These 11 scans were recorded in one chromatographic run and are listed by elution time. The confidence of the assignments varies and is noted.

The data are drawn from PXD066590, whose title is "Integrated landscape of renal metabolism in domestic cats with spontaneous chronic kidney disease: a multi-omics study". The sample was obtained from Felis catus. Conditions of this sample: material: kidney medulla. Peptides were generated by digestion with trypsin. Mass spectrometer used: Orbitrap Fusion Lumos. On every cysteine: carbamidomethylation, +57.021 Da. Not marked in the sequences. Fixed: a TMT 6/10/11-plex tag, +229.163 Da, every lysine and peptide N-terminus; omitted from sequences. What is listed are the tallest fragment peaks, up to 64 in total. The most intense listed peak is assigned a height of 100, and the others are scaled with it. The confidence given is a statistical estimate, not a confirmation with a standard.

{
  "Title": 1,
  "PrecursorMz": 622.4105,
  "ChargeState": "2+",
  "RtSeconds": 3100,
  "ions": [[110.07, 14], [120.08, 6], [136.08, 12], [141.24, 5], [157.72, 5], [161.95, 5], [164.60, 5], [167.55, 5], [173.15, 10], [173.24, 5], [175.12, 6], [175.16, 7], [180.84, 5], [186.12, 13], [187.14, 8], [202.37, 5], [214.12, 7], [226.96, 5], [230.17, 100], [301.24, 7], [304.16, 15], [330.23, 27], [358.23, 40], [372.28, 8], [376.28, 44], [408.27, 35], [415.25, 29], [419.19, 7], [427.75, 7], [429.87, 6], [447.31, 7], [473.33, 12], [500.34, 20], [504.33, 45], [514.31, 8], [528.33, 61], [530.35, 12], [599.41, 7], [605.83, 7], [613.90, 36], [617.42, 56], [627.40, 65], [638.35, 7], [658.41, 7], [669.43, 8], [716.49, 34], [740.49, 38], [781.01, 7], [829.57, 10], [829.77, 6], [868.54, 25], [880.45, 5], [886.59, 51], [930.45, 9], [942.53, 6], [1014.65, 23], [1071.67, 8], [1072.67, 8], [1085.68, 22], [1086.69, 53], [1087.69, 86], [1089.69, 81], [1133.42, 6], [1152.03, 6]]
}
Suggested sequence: QGLVIQK
Probability: 0.99
Error: -0.1 ppm; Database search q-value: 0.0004; Stretches of unproven order: none
What each peak is: 230.17 = intact tag; 330.23 = a(1); 358.23 = b(1); 376.28 = y(1); 415.25 = b(2); 500.34 = a(3); 504.33 = y(2); 528.33 = b(3); 599.41 = y(3)-H2O; 613.90 = precursor-NH3++; 617.42 = y(3); 627.40 = b(4); 716.49 = y(4); 740.49 = b(5); 829.57 = y(5); 868.54 = b(6); 886.59 = y(6)

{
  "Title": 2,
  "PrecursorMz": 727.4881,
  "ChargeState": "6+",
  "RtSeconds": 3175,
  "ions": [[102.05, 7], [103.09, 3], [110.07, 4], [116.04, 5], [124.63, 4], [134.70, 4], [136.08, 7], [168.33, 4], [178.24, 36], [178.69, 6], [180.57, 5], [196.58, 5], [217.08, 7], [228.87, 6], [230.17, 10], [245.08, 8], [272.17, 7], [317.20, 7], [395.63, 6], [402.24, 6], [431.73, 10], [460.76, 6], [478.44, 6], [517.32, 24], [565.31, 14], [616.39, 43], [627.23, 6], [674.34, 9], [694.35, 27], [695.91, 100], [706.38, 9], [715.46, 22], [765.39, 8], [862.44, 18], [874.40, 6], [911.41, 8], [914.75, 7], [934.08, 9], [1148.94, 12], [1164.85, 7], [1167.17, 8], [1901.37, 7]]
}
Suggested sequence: SVTVVEDDEDEDGDDLLHHHHGSHCSSSGDPAEYNLR
Probability: 0.90
Error: +0.1 ppm; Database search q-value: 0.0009; Stretches of unproven order: V2-T3, E6-D30, N35-R37
What each peak is: 102.05 = immonium E; 110.07 = immonium H; 136.08 = immonium Y; 230.17 = intact tag; 317.20 = b(1); 402.24 = y(3); 431.73 = y(7)++; 517.32 = b(3); 565.31 = y(4); 616.39 = b(4); 694.35 = y(5); 715.46 = b(5); 765.39 = y(6); 862.44 = y(7)

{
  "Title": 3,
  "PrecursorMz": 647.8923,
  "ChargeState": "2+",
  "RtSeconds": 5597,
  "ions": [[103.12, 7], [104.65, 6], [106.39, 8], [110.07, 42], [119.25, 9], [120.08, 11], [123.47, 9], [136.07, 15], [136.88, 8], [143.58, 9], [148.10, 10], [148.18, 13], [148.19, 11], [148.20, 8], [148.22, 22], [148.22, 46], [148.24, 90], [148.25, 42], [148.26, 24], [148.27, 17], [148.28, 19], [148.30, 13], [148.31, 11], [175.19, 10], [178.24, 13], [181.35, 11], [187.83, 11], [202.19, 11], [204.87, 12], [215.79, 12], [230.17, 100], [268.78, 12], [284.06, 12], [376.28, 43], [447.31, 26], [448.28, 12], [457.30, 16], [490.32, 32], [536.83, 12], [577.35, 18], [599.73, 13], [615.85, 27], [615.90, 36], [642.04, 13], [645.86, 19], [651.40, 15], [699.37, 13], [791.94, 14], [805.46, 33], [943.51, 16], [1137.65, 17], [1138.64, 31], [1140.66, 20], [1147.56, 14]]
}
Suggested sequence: FISIDNK
Probability: 0.55
What each peak is: 120.08 = immonium F; 230.17 = intact tag; 376.28 = y(1); 490.32 = b(2); 577.35 = b(3); 805.46 = b(5)

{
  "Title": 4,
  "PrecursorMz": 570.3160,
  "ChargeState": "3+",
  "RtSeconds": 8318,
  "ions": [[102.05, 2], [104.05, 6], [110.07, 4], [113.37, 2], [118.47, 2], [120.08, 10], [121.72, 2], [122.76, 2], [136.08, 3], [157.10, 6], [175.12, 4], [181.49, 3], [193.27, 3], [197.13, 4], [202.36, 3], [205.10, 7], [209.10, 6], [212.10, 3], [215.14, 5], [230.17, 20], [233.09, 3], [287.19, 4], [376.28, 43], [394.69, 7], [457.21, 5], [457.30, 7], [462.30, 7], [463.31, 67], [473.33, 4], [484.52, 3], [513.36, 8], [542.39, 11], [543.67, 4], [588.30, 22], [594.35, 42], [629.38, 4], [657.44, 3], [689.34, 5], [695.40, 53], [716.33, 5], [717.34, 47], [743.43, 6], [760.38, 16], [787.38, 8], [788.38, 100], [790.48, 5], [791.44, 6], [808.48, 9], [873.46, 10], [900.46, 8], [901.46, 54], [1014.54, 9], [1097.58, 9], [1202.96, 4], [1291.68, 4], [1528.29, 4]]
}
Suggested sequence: GWDEALLTMSK
Probability: 0.99
Error: -0.6 ppm; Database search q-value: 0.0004; Stretches of unproven order: W2-D3
What each peak is: 102.05 = immonium E; 104.05 = immonium M; 197.13 = int(LT-H2O); 205.10 = int(TM-CO); 215.14 = int(LT); 230.17 = intact tag; 233.09 = int(TM); 287.19 = b(1); 376.28 = y(1); 463.31 = y(2); 588.30 = b(3); 594.35 = y(3); 689.34 = a(4); 695.40 = y(4); 717.34 = b(4); 760.38 = a(5); 788.38 = b(5); 790.48 = y(5)-H2O; 808.48 = y(5); 873.46 = a(6); 901.46 = b(6); 1014.54 = b(7); 1097.58 = b(8)-H2O

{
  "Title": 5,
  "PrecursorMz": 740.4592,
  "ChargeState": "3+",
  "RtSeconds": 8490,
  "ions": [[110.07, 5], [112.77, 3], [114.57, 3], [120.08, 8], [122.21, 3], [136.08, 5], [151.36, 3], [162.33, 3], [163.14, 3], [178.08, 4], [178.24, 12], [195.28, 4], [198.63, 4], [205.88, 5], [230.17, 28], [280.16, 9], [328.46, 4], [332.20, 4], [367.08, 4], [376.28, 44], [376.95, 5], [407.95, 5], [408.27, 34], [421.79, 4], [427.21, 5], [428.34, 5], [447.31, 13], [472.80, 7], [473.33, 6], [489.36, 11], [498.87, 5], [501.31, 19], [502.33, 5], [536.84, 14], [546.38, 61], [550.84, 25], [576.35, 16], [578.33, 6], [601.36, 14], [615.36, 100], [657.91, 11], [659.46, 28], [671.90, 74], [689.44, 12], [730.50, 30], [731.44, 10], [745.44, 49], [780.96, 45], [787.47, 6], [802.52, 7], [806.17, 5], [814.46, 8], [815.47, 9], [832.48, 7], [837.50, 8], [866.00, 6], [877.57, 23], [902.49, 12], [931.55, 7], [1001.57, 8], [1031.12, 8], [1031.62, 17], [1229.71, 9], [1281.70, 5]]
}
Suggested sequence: LKDEGVELFAIGIK
Probability: 0.99
Error: +0.6 ppm; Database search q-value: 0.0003; Stretches of unproven order: L1-D3, G5-V6
What each peak is: 120.08 = immonium F; 230.17 = intact tag; 332.20 = int(LFA); 376.28 = y(1); 408.27 = b(3)++; 472.80 = b(4)++; 489.36 = y(2); 546.38 = y(3); 550.84 = b(6)++; 615.36 = b(7)++; 659.46 = y(4); 671.90 = b(8)++; 730.50 = y(5); 745.44 = b(9)++; 780.96 = b(10)++; 837.50 = b(11)++; 866.00 = b(12)++; 877.57 = y(6); 1229.71 = b(7)

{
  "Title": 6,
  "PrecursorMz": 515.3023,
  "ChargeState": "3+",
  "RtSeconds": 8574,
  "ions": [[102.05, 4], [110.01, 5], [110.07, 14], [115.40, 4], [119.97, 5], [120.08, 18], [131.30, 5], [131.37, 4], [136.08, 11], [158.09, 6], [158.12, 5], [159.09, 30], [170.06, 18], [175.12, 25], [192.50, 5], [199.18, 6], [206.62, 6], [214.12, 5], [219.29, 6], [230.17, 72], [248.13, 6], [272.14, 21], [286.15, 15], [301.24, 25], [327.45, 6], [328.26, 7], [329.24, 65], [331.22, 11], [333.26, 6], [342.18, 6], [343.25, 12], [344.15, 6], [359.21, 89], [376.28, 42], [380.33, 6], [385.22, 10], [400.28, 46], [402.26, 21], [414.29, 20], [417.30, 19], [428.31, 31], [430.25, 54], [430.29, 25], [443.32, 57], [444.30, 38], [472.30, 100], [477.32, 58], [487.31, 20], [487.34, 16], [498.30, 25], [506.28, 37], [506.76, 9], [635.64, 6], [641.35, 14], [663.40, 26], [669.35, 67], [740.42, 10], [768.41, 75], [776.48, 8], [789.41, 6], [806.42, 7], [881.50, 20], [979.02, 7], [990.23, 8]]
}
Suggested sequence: EFYVLWTK
Probability: 0.99
Error: -0.1 ppm; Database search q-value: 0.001; Stretches of unproven order: none
What each peak is: 102.05 = immonium E; 120.08 = immonium F; 136.08 = immonium Y; 159.09 = immonium W; 230.17 = intact tag; 331.22 = a(1); 359.21 = b(1); 376.28 = y(1); 477.32 = y(2); 506.28 = b(2); 641.35 = a(3); 663.40 = y(3); 669.35 = b(3); 740.42 = a(4); 768.41 = b(4); 881.50 = b(5)

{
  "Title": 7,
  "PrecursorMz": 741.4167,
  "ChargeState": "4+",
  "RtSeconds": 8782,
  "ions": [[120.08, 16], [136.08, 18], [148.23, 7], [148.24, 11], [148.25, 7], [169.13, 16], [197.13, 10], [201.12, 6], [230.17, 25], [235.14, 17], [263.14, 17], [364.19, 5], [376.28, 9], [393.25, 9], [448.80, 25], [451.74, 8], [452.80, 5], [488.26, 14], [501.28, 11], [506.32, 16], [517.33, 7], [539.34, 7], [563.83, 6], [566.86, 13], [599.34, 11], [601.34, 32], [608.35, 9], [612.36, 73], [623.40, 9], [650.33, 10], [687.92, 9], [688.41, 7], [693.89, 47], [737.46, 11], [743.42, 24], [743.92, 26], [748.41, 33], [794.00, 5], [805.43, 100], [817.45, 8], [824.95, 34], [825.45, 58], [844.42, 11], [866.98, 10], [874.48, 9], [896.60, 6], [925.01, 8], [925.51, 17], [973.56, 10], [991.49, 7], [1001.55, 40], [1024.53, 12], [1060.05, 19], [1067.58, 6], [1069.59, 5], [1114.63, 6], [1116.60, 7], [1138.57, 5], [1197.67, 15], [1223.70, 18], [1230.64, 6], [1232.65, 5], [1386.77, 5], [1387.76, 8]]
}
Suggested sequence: EEIFGPVLTVYVYPDDKYK
Probability: 0.99
Error: +1.0 ppm; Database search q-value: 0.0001; Stretches of unproven order: E1-E2, P6-V7
What each peak is: 120.08 = immonium F; 136.08 = immonium Y; 169.13 = int(PV-CO); 197.13 = int(PV); 201.12 = int(TV); 230.17 = intact tag; 235.14 = int(VY-CO); 263.14 = int(VY); 364.19 = int(TVY); 376.28 = y(1); 448.80 = y(3)++; 488.26 = b(2); 506.32 = y(4)++; 539.34 = y(2); 563.83 = y(5)++; 601.34 = b(3); 612.36 = y(6)++; 693.89 = y(7)++; 743.42 = y(8)++; 743.92 = y(8)++ isotope; 748.41 = b(4); 805.43 = b(5); 824.95 = y(9)++; 825.45 = y(9)++ isotope; 874.48 = y(10)++; 896.60 = y(3); 925.01 = y(11)++; 925.51 = y(11)++ isotope; 973.56 = a(7); 1001.55 = b(7); 1114.63 = b(8); 1197.67 = b(9)-H2O; 1223.70 = y(6); 1386.77 = y(7); 1387.76 = y(7) isotope

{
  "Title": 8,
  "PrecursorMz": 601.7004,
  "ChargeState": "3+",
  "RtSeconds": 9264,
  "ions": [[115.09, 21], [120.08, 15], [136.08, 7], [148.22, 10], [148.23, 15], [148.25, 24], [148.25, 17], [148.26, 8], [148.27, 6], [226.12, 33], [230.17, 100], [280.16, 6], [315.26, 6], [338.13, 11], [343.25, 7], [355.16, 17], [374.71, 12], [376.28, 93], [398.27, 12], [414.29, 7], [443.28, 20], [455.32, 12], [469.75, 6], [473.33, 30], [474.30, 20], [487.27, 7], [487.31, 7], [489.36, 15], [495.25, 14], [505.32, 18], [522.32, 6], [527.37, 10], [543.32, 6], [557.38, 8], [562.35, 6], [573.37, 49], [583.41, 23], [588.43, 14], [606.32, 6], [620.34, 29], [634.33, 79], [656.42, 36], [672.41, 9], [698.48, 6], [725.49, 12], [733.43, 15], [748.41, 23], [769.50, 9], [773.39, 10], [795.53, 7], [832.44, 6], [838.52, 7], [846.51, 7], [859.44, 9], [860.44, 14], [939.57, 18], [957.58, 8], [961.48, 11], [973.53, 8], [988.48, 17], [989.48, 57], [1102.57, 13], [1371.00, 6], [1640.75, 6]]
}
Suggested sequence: LAIELSTLLDEK
Probability: 0.99
Error: -0.7 ppm; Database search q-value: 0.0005; Stretches of unproven order: S6-T7
What each peak is: 230.17 = intact tag; 315.26 = a(1); 343.25 = b(1); 376.28 = y(1); 414.29 = b(2); 487.31 = y(2)-H2O; 505.32 = y(2); 527.37 = b(3); 620.34 = y(3); 656.42 = b(4); 733.43 = y(4); 769.50 = b(5); 838.52 = b(6)-H2O; 846.51 = y(5); 939.57 = b(7)-H2O; 957.58 = b(7)

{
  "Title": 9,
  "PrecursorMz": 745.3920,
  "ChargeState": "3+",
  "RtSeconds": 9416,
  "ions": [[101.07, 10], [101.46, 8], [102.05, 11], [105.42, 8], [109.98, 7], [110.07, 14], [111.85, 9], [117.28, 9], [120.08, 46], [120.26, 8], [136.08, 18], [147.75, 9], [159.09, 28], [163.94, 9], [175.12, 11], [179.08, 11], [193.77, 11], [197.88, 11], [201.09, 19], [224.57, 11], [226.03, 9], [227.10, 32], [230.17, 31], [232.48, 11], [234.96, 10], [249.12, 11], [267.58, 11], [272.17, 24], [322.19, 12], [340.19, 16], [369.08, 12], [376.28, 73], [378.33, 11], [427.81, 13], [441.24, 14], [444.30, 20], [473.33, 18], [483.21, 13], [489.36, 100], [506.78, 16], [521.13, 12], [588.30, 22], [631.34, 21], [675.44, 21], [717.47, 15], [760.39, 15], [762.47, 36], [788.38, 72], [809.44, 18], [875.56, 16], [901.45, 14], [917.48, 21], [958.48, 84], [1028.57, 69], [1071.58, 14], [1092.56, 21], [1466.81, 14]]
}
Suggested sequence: GWDAEIGIAPWQVM(+15.99)LFR
Probability: 0.99
Error: -0.7 ppm; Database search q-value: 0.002; Stretches of unproven order: G1-D3, A4-E5, P10-W11, Q12-L15
What each peak is: 101.07 = immonium Q; 102.05 = immonium E; 120.08 = immonium F; 159.09 = immonium W; 175.12 = y(1); 230.17 = intact tag; 322.19 = y(2); 588.30 = b(3); 760.39 = a(5); 788.38 = b(5); 809.44 = y(6); 901.45 = b(6); 958.48 = b(7); 1028.57 = y(8)-CH4SO; 1071.58 = b(8); 1092.56 = y(8)

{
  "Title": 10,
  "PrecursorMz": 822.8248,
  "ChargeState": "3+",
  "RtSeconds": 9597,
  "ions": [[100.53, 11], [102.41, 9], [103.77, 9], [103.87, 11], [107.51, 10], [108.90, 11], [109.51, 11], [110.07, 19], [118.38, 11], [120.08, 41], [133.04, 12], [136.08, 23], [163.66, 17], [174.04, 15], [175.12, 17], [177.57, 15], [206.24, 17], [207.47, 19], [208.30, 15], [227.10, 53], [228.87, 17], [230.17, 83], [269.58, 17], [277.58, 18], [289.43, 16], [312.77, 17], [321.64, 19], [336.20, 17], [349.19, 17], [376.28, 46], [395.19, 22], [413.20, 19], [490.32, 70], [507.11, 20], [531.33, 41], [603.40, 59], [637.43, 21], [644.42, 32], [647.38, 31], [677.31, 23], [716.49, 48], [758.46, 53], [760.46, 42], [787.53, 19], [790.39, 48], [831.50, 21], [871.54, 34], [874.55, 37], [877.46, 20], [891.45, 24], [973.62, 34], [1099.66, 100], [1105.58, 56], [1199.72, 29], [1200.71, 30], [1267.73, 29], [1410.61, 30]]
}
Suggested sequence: STIINLLDPAPEVSALINK
Probability: 0.99
Error: +0.6 ppm; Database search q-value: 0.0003; Stretches of unproven order: S1-I3, L7-D8, P9-A10, P11-E12
What each peak is: 230.17 = intact tag; 376.28 = y(1); 395.19 = int(PAPE); 413.20 = int(PEVS); 490.32 = y(2); 531.33 = b(3); 603.40 = y(3); 644.42 = b(4); 716.49 = y(4); 758.46 = b(5); 787.53 = y(5); 871.54 = b(6); 874.55 = y(6); 973.62 = y(7); 1099.66 = b(8); 1199.72 = y(9); 1267.73 = b(10)

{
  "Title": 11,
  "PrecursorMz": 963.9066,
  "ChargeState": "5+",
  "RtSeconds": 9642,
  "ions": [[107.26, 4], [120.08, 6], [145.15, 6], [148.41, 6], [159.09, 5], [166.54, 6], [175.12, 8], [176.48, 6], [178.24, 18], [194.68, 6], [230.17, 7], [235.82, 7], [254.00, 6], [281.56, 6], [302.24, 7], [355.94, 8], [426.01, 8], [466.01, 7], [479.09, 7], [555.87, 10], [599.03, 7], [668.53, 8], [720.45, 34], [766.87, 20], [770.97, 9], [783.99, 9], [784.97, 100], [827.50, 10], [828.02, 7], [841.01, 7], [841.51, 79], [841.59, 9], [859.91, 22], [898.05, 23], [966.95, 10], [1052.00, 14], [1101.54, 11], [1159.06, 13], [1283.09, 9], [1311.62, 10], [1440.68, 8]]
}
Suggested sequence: LKPALETLDELLAAGEAGTFDVAVVDADKENCAAYYER
Probability: 0.90
Error: +0.7 ppm; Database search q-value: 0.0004; Stretches of unproven order: L1-E6, T7-D9, A13-A17, G18-F20, A23-V24, V25-D26, A27-D28, K29-E37
What each peak is: 120.08 = immonium F; 175.12 = y(1); 230.17 = intact tag; 555.87 = b(6)++; 720.45 = b(9)++; 766.87 = y(10)++; 784.97 = b(10)++; 841.51 = b(11)++; 859.91 = y(12)++; 898.05 = b(12)++; 966.95 = y(14)++; 1052.00 = y(16)++; 1101.54 = y(17)++; 1159.06 = y(18)++; 1311.62 = y(21)++